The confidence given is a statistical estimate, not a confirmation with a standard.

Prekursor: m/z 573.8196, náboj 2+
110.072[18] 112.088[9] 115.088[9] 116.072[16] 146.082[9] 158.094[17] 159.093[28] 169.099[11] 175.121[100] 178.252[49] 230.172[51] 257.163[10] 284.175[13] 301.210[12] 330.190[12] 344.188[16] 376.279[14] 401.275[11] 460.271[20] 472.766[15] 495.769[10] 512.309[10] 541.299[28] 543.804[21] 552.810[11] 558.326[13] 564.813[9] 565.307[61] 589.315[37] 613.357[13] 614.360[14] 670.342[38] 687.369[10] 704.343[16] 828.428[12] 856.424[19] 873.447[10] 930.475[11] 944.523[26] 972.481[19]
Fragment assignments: [(175.121, "y1"), (460.271, "y3"), (589.315, "y4"), (704.343, "y5"), (558.326, "b3"), (687.369, "b4"), (344.188, "b4(2+)"), (873.447, "b5"), (158.094, "y1-17"), (257.163, "y2-17"), (541.299, "b3-17"), (670.342, "b4-17"), (856.424, "b5-17"), (564.813, "p-18(2+)"), (565.307, "p-17(2+)"), (112.088, "imm R-17"), (159.093, "imm W"), (230.172, "cleaved tag")]
Peptide: (tmt)-GRDEWVR (almost certain)
Modifications: a TMT 6/10/11-plex tag on the N-terminus | Formula: C47[13C]4H80N15[15N]O14 | Explained intensity: 59% | Cleavages seen: 5 of 6 | Order taken from the database: G1-R2

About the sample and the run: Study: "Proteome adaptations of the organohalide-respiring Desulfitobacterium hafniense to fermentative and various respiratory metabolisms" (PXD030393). Organism(s): Desulfitobacterium hafniense DCB-2. Experimental condition: strain: DCB-2; material: cells; extract: OFF-Gel peptide fraction; fraction: 07. Cleavage enzyme: trypsin. Instrument: Orbitrap Fusion Lumos (fragmentation by HCD).